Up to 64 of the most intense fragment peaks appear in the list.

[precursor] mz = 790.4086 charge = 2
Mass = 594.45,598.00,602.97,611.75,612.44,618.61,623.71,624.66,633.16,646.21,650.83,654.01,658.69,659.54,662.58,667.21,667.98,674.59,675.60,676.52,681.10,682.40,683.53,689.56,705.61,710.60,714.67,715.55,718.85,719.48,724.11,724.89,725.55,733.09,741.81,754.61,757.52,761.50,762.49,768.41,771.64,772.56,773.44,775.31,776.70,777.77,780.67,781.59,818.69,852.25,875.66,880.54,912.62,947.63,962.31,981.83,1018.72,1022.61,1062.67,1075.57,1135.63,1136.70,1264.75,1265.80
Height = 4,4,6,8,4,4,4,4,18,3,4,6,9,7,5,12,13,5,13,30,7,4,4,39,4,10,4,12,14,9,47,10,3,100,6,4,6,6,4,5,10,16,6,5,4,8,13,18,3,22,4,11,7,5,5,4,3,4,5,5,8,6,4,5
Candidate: VFRDDKNFLELSP - firm, 99%
Calculated mass: 1578.8042 Da
Precursor error: -1.0 ppm
Bond coverage: 9 of 12
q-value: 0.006
Measured neutral mass: 1578.803 Da
Order not shown by the fragments: V1-F2, R3-D4, N7-F8
Assigned peaks:
633.16 → b5
667.21 → y11^2
689.56 → b11^2
724.11 → b12-H2O^2
733.09 → b12^2
761.50 → b6
781.59 → p-H2O^2
947.63 → y8
1022.61 → b8
1062.67 → y9
1135.63 → b9
1136.70 → b9 isotope
1264.75 → b10

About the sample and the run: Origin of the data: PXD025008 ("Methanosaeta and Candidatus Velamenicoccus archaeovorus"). Digest: trypsin. Setup: LTQ Orbitrap Velos, CID. Fragment masses are of low resolution, good to about 0.5 m/z.